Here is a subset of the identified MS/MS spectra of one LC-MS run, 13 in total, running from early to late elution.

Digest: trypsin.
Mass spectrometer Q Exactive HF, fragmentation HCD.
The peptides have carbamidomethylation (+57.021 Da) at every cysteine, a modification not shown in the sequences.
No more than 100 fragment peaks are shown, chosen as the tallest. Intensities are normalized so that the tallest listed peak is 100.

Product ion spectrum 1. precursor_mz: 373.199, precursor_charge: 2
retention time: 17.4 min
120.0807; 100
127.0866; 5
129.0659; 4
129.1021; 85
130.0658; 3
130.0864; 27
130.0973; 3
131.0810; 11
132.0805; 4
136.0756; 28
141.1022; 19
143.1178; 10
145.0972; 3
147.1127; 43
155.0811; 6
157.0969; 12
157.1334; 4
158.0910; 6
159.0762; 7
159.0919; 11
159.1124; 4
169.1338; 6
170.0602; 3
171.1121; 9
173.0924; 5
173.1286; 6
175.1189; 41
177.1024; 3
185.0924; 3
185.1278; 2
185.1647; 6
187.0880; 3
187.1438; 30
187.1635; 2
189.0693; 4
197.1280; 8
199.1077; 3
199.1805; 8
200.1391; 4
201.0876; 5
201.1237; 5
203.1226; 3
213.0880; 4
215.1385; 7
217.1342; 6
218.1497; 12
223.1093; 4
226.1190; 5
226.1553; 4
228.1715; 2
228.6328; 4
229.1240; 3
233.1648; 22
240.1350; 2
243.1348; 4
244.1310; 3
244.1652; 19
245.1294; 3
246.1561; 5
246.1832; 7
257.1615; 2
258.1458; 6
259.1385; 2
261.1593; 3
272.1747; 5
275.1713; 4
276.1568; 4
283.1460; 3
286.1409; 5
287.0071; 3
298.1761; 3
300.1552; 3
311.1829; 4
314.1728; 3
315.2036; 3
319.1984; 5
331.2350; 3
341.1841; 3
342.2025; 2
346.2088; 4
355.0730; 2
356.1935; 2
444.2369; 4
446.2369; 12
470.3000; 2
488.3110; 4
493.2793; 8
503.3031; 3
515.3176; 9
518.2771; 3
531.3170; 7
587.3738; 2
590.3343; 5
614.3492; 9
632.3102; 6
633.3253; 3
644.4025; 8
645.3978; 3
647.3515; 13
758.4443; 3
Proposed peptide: MGIEAPK, 0.90
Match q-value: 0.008
What each peak is: y_1-H2O = 129.1021, y_1-NH3 = 130.0864, y_1 = 147.1127, b_2 = 189.0693, y_2-H2O = 226.1553, y_2 = 244.1652, y_3-NH3 = 298.1761, y_3 = 315.2036, y_6 = 614.3492

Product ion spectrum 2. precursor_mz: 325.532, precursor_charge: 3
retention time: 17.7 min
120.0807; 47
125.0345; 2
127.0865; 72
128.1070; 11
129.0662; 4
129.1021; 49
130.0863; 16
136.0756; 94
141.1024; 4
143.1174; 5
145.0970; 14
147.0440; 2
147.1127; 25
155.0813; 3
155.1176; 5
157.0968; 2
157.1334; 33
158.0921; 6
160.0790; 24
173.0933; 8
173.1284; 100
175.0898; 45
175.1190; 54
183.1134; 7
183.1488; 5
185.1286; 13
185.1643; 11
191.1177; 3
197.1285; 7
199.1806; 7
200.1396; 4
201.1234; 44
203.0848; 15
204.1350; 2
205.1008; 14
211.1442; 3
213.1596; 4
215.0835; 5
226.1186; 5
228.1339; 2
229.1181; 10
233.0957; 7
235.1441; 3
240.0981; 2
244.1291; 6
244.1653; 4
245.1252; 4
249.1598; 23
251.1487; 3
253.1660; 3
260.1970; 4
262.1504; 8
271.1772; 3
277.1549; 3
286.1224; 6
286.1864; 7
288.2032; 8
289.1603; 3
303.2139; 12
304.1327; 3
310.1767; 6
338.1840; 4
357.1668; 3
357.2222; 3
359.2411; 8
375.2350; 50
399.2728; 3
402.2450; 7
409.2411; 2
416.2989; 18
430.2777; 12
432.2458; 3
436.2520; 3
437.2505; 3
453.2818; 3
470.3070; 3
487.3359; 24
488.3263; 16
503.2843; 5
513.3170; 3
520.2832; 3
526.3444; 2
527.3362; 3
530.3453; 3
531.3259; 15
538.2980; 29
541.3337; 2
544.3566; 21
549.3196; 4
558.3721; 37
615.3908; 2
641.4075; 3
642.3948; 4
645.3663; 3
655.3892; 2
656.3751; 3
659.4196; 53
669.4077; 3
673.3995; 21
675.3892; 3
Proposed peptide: LAMTAAIRK, 0.99
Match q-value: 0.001
What each peak is: y_1-H2O = 129.1021, y_1-NH3 = 130.0863, y_1 = 147.1127, a_2 = 157.1334, b_2 = 185.1286, y_3-NH3^2 = 200.1396, y_5-NH3^2 = 271.1772, y_2-NH3 = 286.1864, y_2 = 303.2139, y_3-NH3 = 399.2728, y_3 = 416.2989, y_4-NH3 = 470.3070, y_4 = 487.3359, y_5 = 558.3721, y_6-H2O = 641.4075, y_6-NH3 = 642.3948, y_6 = 659.4196

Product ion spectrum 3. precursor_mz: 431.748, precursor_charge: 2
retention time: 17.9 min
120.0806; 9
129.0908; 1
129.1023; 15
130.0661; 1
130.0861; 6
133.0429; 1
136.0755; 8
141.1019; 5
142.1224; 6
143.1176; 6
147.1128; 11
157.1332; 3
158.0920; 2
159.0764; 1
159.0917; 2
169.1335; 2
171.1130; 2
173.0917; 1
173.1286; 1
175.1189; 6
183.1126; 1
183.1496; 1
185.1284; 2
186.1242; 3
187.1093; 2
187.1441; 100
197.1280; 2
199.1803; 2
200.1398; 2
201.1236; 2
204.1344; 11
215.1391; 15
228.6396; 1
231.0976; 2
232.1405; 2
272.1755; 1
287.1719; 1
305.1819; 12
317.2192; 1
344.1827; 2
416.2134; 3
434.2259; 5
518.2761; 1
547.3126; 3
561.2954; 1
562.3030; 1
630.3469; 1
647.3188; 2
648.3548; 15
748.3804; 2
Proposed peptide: TITLETGK, 0.99
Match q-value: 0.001
What each peak is: y_1-H2O = 129.1023, y_1-NH3 = 130.0861, y_1 = 147.1128, TG internal = 159.0764, y_2-H2O = 186.1242, y_2-NH3 = 187.1093, a_2 = 187.1441, b_2-H2O = 197.1280, y_2 = 204.1344, b_2 = 215.1391, ET internal = 231.0976, y_3-H2O = 287.1719, y_3 = 305.1819, TLE internal = 344.1827, y_4-H2O = 416.2134, y_4 = 434.2259, y_5 = 547.3126, y_6-H2O = 630.3469, y_6 = 648.3548

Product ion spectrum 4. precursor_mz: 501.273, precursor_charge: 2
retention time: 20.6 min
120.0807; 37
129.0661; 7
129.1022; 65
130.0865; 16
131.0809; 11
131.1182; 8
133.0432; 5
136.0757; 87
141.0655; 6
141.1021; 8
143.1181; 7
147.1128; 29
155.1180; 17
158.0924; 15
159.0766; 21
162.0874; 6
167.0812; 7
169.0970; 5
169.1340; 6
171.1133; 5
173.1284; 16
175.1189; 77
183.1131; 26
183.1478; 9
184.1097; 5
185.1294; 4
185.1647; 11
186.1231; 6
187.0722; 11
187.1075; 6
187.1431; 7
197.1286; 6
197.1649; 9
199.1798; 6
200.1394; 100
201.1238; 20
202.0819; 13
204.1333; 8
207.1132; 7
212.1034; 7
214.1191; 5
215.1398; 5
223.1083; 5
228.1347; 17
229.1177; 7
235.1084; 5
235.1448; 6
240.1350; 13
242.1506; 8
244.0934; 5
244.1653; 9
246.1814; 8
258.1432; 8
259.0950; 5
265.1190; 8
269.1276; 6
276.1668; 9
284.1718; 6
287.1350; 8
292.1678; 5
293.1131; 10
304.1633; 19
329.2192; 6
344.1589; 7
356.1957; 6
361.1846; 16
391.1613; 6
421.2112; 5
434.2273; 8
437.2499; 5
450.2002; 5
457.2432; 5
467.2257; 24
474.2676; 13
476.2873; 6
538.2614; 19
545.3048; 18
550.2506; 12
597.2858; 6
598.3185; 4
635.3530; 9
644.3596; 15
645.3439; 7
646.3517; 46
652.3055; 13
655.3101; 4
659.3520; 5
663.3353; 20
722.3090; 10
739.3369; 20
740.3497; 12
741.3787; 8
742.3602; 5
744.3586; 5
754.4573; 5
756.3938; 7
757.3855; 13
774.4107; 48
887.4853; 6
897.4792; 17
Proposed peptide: NLQTALGER, 0.99
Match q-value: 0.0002
What each peak is: y_1-NH3 = 158.0924, y_1 = 175.1189, a_2 = 200.1394, b_2 = 228.1347, ALG internal = 242.1506, y_2-NH3 = 287.1350, y_2 = 304.1633, y_3-NH3 = 344.1589, b_3 = 356.1957, y_3 = 361.1846, b_4 = 457.2432, y_4 = 474.2676, y_5 = 545.3048, y_6 = 646.3517, y_7-H2O = 756.3938, y_7-NH3 = 757.3855, y_7 = 774.4107
Likely interfering peptide: KYEELVSNAYER/3 at m/z 500.92, with b_2 = 292.1678, b_3 = 421.2112, y_3 = 467.2257, y_4 = 538.2614, b_4 = 550.2506, y_5 = 652.3055, b_5 = 663.3353, y_6 = 739.3369

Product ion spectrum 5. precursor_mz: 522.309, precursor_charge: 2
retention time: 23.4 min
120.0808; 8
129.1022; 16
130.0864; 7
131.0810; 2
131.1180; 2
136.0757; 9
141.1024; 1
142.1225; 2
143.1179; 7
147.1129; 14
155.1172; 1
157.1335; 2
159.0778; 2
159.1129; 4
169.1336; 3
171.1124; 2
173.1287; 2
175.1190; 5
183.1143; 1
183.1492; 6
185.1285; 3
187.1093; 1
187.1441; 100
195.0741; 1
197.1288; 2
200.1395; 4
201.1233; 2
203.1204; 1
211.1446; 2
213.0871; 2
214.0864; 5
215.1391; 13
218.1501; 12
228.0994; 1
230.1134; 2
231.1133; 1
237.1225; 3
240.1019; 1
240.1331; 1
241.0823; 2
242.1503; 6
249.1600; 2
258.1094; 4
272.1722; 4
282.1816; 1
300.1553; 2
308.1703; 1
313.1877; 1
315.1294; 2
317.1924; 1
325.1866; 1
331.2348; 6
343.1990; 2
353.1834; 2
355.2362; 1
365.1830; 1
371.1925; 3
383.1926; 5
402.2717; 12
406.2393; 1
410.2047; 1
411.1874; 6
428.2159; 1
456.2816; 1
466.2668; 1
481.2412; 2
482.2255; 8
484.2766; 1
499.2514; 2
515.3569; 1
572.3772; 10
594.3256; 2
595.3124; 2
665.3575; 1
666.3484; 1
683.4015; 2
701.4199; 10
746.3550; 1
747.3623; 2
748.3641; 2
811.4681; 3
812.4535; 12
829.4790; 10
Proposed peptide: TLQEGIALAK, 0.99
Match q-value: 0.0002
What each peak is: y_1-H2O = 129.1022, y_1-NH3 = 130.0864, GI-CO internal = 143.1179, y_1 = 147.1129, IA-CO internal = 157.1335, GI internal = 171.1124, IA internal = 185.1285, a_2 = 187.1441, b_2-H2O = 197.1288, y_2-H2O = 200.1395, y_2-NH3 = 201.1233, b_2 = 215.1391, y_2 = 218.1501, QE-CO internal = 230.1134, LQ internal = 242.1503, QE internal = 258.1094, EGI internal = 300.1553, QEG internal = 315.1294, b_3-H2O = 325.1866, y_3 = 331.2348, b_3 = 343.1990, LQE-H2O internal = 353.1834, GIAL internal = 355.2362, LQE internal = 371.1925, y_4 = 402.2717, y_8-H2O^2 = 406.2393, LQEG internal = 428.2159, y_5 = 515.3569, y_6 = 572.3772, y_7 = 701.4199, y_8-H2O = 811.4681, y_8-NH3 = 812.4535, y_8 = 829.4790

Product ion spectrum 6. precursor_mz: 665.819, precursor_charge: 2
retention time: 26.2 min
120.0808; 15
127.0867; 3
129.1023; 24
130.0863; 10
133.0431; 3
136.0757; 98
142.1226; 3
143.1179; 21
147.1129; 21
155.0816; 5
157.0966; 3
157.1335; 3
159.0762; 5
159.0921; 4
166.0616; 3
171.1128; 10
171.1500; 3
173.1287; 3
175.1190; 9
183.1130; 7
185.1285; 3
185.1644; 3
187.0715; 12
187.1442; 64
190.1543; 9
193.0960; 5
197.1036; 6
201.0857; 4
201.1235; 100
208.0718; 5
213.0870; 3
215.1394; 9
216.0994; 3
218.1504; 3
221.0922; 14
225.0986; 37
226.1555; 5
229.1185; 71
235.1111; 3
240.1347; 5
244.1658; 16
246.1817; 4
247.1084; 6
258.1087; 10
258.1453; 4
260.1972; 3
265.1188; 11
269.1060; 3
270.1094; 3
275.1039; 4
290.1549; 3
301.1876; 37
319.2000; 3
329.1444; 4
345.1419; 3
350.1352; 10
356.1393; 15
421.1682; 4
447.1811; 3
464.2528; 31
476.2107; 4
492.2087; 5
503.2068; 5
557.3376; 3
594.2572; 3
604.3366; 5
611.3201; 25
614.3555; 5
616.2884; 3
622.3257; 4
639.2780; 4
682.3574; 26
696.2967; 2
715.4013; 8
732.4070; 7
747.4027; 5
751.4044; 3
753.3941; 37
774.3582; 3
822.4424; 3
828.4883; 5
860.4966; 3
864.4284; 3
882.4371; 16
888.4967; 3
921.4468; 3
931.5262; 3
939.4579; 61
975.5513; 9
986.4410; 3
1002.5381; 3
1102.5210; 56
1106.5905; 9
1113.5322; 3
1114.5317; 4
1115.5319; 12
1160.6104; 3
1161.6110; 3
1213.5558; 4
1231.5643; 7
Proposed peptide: VEYGEAAFYGPK, 0.99
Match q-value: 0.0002
What each peak is: Imm-F = 120.0808, GP-CO internal = 127.0867, y_1-H2O = 129.1023, y_1-NH3 = 130.0863, Imm-Y = 136.0757, y_1 = 147.1129, GP internal = 155.0816, GE-CO internal = 159.0762, GE internal = 187.0715, YG-CO internal = 193.0960, EA internal = 201.0857, a_2 = 201.1235, YG internal = 221.0922, y_2-H2O = 226.1555, b_2 = 229.1185, y_2 = 244.1658, GEA internal = 258.1087, y_3 = 301.1876, GEAA internal = 329.1444, EYG internal = 350.1352, y_4 = 464.2528, y_5 = 611.3201, y_11^2 = 616.2884, y_6 = 682.3574, y_7 = 753.3941, y_8-H2O = 864.4284, y_8 = 882.4371, y_9-H2O = 921.4468, y_9 = 939.4579, y_10 = 1102.5210, y_11-H2O = 1213.5558, y_11 = 1231.5643
Likely interfering peptide: SHMFITGPDVVK/2 at m/z 665.84, with b_2 = 225.0986, y_2 = 246.1817, b_3 = 356.1393, b_4 = 503.2068, y_6 = 614.3555, y_7 = 715.4013, b_7 = 774.3582, y_8 = 828.4883, y_9 = 975.5513, b_9 = 986.4410, y_10 = 1106.5905

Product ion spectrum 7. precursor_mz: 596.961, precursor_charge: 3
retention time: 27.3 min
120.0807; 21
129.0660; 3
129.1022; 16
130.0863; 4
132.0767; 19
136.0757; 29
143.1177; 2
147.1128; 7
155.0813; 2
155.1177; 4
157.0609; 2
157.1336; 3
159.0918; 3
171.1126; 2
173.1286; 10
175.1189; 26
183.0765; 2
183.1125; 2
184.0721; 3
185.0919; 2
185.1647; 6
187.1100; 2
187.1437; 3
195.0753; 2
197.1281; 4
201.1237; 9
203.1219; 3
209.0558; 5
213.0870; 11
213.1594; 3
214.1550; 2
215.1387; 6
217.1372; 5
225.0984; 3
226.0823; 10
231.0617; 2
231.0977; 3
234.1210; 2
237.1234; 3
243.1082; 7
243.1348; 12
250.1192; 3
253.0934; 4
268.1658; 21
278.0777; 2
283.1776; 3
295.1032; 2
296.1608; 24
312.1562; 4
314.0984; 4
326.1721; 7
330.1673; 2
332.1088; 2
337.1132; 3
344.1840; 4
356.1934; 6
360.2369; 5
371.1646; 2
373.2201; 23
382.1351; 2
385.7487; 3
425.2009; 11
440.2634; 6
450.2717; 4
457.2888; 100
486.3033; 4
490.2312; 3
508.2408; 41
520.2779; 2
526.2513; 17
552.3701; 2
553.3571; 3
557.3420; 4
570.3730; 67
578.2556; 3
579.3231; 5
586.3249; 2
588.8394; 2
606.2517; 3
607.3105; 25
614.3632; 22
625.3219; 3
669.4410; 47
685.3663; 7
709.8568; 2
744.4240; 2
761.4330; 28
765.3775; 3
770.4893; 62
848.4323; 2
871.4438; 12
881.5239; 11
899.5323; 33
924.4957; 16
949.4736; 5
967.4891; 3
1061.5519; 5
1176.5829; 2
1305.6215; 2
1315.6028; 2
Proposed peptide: NQQLEDHYFGAIPTR, 0.99
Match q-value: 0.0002
What each peak is: Imm-F = 120.0807, Imm-Y = 136.0757, y_1 = 175.1189, y_3^2 = 187.1100, b_2-H2O = 225.0984, b_2-NH3 = 226.0823, b_2 = 243.1082, y_3-NH3 = 356.1934, b_3 = 371.1646, y_3 = 373.2201, EDH internal = 382.1351, y_4 = 486.3033, y_5 = 557.3420, y_6 = 614.3632, y_12^2 = 709.8568, y_7 = 761.4330, y_13-NH3^2 = 765.3775, y_8 = 924.4957, y_9 = 1061.5519, y_10 = 1176.5829, y_11 = 1305.6215

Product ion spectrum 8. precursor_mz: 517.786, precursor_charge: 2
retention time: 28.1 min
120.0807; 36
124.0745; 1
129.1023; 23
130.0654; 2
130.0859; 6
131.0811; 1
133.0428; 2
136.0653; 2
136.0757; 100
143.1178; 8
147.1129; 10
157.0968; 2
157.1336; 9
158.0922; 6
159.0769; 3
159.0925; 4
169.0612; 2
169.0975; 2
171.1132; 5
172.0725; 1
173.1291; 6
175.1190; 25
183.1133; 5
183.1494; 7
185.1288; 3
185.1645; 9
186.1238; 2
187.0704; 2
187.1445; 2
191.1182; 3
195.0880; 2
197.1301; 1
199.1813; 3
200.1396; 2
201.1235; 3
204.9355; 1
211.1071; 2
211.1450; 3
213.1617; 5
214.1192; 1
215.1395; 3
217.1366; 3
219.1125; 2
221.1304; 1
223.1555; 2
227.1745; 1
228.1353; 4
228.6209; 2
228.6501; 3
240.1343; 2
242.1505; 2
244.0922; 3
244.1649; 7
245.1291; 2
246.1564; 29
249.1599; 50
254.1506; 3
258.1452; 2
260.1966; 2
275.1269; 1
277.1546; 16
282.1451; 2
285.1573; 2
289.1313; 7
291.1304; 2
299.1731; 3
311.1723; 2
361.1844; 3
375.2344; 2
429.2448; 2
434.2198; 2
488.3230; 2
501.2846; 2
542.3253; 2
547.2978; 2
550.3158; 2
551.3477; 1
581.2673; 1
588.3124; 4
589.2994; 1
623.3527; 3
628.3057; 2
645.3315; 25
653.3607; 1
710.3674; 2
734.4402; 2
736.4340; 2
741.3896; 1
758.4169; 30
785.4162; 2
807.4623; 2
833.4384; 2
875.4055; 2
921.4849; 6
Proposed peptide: LYLGNLDAR, 0.99
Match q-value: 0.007
What each peak is: Imm-Y = 136.0757, LG-CO internal = 143.1178, y_1-NH3 = 158.0922, DA-CO internal = 159.0769, LG internal = 171.1132, GN internal = 172.0725, y_1 = 175.1190, DA internal = 187.0704, NL-CO internal = 200.1396, NL internal = 228.1353, y_2 = 246.1564, a_2 = 249.1599, b_2 = 277.1546, LGN internal = 285.1573, y_3 = 361.1844, b_4-H2O = 429.2448, y_5 = 588.3124, y_6-NH3 = 628.3057, y_6 = 645.3315, y_7-NH3 = 741.3896, y_7 = 758.4169, y_8 = 921.4849

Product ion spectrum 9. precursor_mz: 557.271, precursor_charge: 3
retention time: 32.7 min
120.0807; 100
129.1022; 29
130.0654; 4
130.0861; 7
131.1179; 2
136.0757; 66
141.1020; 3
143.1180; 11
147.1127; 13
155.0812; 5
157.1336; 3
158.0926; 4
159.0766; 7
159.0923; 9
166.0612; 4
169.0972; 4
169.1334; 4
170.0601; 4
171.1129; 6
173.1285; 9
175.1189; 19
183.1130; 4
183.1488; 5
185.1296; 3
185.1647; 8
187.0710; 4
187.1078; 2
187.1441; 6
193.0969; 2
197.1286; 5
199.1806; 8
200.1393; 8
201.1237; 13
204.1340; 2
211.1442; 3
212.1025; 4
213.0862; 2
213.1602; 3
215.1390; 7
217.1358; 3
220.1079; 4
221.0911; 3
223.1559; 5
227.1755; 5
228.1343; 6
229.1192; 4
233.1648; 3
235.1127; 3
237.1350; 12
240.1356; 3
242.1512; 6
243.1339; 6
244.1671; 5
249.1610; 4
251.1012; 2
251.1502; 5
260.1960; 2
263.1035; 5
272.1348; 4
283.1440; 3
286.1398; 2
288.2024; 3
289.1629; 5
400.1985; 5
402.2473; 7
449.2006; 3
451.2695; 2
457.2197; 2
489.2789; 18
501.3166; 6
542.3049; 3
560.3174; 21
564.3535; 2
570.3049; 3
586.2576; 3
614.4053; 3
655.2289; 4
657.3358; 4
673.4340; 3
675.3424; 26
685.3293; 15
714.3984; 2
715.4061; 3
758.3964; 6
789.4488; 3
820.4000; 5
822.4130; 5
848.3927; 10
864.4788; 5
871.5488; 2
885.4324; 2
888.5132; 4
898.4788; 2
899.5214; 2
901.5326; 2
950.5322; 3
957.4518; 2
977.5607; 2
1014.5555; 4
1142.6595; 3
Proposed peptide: VHYGLDYFDASINR, 0.99
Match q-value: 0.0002
What each peak is: Imm-F = 120.0807, Imm-Y = 136.0757, GL-CO internal = 143.1180, y_1-NH3 = 158.0926, AS internal = 159.0766, GL internal = 171.1129, SI-CO internal = 173.1285, y_1 = 175.1189, SI-H2O internal = 183.1130, DA internal = 187.0710, YG-CO internal = 193.0969, IN-CO internal = 200.1393, SI internal = 201.1237, b_4-H2O^2 = 220.1079, YG internal = 221.0911, IN internal = 228.1343, LD internal = 229.1192, b_2 = 237.1350, FD internal = 263.1035, y_2-NH3 = 272.1348, GLD internal = 286.1398, y_2 = 289.1629, b_3 = 400.1985, y_3 = 402.2473, YGLD internal = 449.2006, b_4 = 457.2197, y_4 = 489.2789, y_5-H2O = 542.3049, y_5 = 560.3174, b_5 = 570.3049, y_6-H2O = 657.3358, y_6 = 675.3424, b_6 = 685.3293, a_7 = 820.4000, y_7 = 822.4130, b_7 = 848.3927

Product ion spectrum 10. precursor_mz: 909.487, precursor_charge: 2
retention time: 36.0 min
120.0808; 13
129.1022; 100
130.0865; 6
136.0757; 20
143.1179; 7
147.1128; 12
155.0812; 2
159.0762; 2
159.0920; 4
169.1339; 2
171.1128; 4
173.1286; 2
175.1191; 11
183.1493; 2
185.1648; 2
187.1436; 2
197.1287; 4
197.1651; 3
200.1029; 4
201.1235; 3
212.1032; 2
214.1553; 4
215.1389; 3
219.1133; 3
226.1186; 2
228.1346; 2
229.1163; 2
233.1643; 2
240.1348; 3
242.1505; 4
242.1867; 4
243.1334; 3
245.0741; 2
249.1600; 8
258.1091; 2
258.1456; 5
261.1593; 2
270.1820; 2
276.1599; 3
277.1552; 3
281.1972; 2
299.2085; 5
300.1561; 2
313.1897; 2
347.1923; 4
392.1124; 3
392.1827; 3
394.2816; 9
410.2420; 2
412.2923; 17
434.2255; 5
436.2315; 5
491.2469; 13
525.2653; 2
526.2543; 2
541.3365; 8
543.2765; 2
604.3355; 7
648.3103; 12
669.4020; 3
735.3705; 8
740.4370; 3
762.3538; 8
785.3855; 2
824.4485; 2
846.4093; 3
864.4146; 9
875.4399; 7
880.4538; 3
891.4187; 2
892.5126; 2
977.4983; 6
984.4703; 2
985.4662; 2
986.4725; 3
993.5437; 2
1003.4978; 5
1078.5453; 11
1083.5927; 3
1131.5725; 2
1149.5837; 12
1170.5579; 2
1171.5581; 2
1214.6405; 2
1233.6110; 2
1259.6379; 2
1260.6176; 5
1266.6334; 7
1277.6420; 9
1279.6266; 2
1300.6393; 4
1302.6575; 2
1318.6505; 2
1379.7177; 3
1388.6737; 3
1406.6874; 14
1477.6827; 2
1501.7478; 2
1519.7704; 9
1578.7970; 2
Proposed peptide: GLKLEQATIEMLGTADK, 0.99
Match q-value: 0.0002
What each peak is: y_1-H2O = 129.1022, y_1-NH3 = 130.0865, a_2 = 143.1179, y_1 = 147.1128, b_2 = 171.1128, b_3-H2O = 281.1972, b_3 = 299.2085, b_4-H2O = 394.2816, b_4 = 412.2923, y_4 = 434.2255, y_5 = 491.2469, b_5 = 541.3365, y_6 = 604.3355, y_7 = 735.3705, b_7 = 740.4370, y_8-H2O = 846.4093, y_8 = 864.4146, y_9 = 977.4983, y_10 = 1078.5453, y_11-H2O = 1131.5725, y_11 = 1149.5837, b_11 = 1214.6405, y_12-H2O = 1259.6379, y_12-NH3 = 1260.6176, y_12 = 1277.6420, y_13-H2O = 1388.6737, y_13 = 1406.6874, y_14-H2O = 1501.7478, y_14 = 1519.7704

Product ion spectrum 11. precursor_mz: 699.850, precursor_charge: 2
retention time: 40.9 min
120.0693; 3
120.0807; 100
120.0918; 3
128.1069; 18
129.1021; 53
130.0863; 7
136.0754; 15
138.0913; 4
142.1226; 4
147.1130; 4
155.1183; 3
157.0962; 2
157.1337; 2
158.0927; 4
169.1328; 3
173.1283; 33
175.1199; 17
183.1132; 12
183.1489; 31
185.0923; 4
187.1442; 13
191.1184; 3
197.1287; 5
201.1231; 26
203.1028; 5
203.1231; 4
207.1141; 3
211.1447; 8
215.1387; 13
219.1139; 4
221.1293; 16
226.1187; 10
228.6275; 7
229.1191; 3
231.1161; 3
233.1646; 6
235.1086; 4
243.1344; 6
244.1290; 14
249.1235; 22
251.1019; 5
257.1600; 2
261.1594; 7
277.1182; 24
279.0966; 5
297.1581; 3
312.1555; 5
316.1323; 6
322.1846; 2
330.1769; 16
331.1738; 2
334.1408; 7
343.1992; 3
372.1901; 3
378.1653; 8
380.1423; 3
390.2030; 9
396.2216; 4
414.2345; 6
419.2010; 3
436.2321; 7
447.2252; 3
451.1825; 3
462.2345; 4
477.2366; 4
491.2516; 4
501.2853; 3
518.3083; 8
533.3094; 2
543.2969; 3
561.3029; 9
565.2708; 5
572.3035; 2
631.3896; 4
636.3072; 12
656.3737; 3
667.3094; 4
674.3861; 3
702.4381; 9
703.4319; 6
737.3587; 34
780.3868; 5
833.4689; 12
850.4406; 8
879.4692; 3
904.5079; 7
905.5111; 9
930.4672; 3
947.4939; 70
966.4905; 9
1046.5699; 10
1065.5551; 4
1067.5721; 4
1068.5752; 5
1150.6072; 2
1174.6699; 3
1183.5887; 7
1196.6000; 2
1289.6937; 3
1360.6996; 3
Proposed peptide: TTMVSVLEESFR, 0.99
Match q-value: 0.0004
What each peak is: Imm-F = 120.0807, y_1-NH3 = 158.0927, y_1 = 175.1199, b_2-H2O = 185.0923, b_2 = 203.1028, b_3-H2O = 316.1323, y_2 = 322.1846, b_3 = 334.1408, y_5 = 667.3094, y_6 = 780.3868, y_7 = 879.4692, y_8 = 966.4905, y_9 = 1065.5551, y_10 = 1196.6000
Likely interfering peptide: ITDYAMALPFVR/2 at m/z 698.87, with b_2 = 215.1387, y_4 = 518.3083, y_5 = 631.3896, y_7 = 833.4689, y_8 = 904.5079, y_9 = 1067.5721

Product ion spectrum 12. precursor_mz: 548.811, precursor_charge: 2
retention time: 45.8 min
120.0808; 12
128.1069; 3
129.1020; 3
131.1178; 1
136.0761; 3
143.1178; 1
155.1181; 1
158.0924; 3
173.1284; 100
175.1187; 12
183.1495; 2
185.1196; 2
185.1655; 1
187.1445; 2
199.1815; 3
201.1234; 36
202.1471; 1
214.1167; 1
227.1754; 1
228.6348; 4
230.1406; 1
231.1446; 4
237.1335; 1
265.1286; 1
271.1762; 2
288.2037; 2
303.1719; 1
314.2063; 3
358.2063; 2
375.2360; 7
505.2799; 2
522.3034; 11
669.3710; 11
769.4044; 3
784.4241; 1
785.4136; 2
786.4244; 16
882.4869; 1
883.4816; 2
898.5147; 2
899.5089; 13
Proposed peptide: SLLNFFSLR, 0.99
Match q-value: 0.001
What each peak is: Imm-F = 120.0808, y_1-NH3 = 158.0924, a_2 = 173.1284, y_1 = 175.1187, LL-CO internal = 199.1815, b_2 = 201.1234, LL internal = 227.1754, y_2-NH3 = 271.1762, y_2 = 288.2037, b_3 = 314.2063, y_3-NH3 = 358.2063, y_3 = 375.2360, y_4-NH3 = 505.2799, y_4 = 522.3034, y_5 = 669.3710

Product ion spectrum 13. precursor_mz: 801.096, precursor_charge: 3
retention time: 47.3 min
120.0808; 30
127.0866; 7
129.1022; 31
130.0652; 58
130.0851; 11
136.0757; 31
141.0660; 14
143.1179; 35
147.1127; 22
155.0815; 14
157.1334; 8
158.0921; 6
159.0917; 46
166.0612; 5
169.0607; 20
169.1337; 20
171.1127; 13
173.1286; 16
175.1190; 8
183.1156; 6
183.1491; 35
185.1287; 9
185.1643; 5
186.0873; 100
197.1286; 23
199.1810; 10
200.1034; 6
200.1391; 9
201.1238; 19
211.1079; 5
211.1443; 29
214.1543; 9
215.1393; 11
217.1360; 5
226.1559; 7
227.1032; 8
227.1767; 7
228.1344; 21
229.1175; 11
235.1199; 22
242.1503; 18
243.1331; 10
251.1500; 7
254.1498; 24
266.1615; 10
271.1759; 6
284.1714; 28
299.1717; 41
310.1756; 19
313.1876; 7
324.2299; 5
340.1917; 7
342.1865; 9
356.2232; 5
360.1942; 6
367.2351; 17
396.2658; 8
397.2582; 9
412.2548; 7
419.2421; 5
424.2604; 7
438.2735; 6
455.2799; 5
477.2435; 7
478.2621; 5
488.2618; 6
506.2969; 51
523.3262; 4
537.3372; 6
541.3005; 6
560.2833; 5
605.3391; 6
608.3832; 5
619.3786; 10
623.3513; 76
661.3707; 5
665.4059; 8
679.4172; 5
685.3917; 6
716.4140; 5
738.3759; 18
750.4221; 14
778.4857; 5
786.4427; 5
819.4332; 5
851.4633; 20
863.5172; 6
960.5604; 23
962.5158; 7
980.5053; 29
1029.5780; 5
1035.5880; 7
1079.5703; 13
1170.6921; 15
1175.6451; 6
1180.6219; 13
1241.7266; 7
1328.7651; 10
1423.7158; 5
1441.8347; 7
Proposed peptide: GLGPVLQIAEGWTVEIDPEIHK, 0.99
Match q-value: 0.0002
What each peak is: y_1-H2O = 129.1022, y_1-NH3 = 130.0851, a_2 = 143.1179, y_1 = 147.1127, Imm-W = 159.0917, b_2 = 171.1127, a_3 = 200.1391, b_3 = 228.1344, GPV internal = 254.1498, y_2-H2O = 266.1615, y_2 = 284.1714, QIA internal = 313.1876, LGPV internal = 367.2351, y_3 = 397.2582, b_5 = 424.2604, PVLQ internal = 438.2735, PEIH internal = 477.2435, b_6 = 537.3372, y_5-H2O = 605.3391, y_5 = 623.3513, b_7 = 665.4059, y_6 = 738.3759, b_8 = 778.4857, y_7 = 851.4633, b_10-H2O = 960.5604, y_8 = 980.5053, b_11 = 1035.5880, y_9 = 1079.5703, y_10 = 1180.6219, y_12 = 1423.7158